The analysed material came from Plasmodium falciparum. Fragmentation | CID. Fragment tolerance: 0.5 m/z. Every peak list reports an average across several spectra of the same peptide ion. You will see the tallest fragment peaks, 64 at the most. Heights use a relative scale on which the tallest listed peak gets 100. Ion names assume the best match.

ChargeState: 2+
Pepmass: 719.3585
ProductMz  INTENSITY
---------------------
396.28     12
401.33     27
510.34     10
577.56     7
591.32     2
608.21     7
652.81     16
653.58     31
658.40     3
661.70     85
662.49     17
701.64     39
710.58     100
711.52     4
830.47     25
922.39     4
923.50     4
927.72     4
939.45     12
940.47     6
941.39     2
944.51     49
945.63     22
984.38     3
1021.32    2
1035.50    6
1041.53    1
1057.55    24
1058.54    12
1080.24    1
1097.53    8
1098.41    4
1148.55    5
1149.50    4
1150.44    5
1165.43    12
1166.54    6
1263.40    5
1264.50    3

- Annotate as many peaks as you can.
  y3 +IIR (401.33), y7 (830.47), y8 +N (944.51), y9 +L (1057.55), b5 (608.21), b10 (1150.44), b4-98 (396.28), b5-98 (510.34), b9-98 (939.45), p-18(2+) (710.58), b9-98 13C (940.47), y8 13C (945.63), y9 13C (1058.54)

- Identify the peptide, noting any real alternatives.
  S[Phospho]VNLNTDNVIIR
Conf.: secure, 99%

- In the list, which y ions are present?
  y3, y7, y8 and y9.